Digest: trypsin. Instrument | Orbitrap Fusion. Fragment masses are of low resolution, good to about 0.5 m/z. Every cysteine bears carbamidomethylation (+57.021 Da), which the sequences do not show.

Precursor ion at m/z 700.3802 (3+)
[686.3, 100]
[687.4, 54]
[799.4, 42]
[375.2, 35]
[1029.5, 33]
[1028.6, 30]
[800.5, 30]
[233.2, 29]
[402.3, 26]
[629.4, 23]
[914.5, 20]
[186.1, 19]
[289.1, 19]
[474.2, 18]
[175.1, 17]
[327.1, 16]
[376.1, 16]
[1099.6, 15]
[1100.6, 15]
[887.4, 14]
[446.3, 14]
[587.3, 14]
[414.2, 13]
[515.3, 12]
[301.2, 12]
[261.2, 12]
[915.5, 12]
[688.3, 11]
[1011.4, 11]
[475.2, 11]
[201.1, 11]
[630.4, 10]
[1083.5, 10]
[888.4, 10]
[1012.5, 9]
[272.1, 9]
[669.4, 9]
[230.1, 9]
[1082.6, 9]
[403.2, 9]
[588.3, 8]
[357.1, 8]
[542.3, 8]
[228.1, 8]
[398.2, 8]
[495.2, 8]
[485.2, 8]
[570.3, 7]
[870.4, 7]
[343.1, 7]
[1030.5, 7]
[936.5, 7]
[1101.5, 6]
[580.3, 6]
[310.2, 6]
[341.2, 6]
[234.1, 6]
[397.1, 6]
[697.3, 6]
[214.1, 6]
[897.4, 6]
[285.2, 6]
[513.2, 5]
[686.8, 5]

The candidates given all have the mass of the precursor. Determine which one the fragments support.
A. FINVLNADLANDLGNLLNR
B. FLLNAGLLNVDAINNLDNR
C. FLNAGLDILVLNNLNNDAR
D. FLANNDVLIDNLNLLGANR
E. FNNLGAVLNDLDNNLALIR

It's A: FINVLNADLANDLGNLLNR.

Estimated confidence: 0.99
Annotation: 175.1 y(1); 233.2 a(2); 261.2 b(2); 272.1 y(2)-NH3; 289.1 y(2); 357.1 b(3)-H2O; 375.2 b(3); 402.3 y(3); 403.2 y(3) iso1; 446.3 a(4); 474.2 b(4); 515.3 y(4); 570.3 b(5)-NH3; 587.3 b(5); 629.4 y(5); 630.4 y(5) iso1; 686.3 y(6); 799.4 y(7); 870.4 b(8)-NH3; 887.4 b(8); 888.4 b(8) iso1; 914.5 y(8); 915.5 y(8) iso1; 1028.6 y(9); 1082.6 y(10)-NH3; 1099.6 y(10)